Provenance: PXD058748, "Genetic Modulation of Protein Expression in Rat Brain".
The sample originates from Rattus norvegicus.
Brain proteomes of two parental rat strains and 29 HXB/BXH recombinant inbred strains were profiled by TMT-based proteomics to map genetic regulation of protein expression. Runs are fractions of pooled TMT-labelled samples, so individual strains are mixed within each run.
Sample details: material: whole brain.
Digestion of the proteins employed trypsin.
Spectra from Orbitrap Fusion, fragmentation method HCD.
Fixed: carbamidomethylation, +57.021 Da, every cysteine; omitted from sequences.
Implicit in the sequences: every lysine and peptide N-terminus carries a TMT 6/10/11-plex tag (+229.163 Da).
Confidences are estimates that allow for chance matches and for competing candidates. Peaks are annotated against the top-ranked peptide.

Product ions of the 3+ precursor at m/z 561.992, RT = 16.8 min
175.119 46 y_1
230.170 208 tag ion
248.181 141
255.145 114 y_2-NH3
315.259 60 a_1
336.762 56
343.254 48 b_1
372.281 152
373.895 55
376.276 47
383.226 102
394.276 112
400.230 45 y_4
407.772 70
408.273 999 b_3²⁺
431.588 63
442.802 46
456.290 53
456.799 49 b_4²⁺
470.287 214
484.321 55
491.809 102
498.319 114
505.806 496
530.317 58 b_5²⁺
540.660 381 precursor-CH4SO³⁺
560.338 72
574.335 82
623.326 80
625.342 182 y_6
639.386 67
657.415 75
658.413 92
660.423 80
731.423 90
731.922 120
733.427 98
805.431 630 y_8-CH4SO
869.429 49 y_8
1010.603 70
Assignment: IKDPM[Oxidation]PQGAPR
Est. probability: 99%
Modifications: oxidation on M5
Monoisotopic mass: 1682.9544 Da
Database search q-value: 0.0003
Residues whose order the peaks leave open: K2-D3, P6-Q7, G8-P10